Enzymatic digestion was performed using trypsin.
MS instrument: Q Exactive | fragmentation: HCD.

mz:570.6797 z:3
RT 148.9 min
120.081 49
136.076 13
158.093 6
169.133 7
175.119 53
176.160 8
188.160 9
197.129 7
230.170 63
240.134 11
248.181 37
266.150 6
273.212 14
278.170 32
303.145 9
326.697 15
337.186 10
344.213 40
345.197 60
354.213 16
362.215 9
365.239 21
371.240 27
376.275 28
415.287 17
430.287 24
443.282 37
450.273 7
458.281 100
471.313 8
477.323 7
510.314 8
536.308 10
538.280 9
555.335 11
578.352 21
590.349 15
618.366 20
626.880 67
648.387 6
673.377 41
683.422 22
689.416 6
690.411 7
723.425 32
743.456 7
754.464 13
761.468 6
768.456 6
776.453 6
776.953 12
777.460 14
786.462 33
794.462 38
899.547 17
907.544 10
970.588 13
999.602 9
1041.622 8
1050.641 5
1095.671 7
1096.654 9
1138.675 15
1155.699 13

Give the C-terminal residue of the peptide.
Residue: arginine (R).

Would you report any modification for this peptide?
Yes. To report: a TMT 6/10/11-plex tag on the N-terminus.

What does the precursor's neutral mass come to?
Subtract 1.00728 from the m/z and multiply the result by 3: 1709.017 Da.

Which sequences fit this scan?
[TMT6plex]-DLPPAALLYRPVR [99%]

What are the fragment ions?
136.076	immonium Y
158.093	y1-NH3
169.133	int. PV-CO
175.119	y1
197.129	int. PV
230.170	cleaved tag
240.134	int. PAA
266.150	int. PPA
337.186	int. PPAA
345.197	b1
354.213	y3-NH3
371.240	y3
430.287	a2
450.273	y7-NH3++
458.281	b2
510.314	y4-NH3
555.335	b3
578.352	y10++
618.366	y11-NH3++
626.880	y11++
673.377	y5-NH3
683.422	y12++
690.411	y5
723.425	b5
768.456	b12++
776.453	b6-H2O
786.462	y6-NH3
794.462	b6
899.547	y7-NH3
907.544	b7
970.588	y8-NH3
1041.622	y9-NH3
1138.675	y10-NH3
1155.699	y10

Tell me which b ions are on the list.
b1, b2, b3, b5, b6, b7 and b12.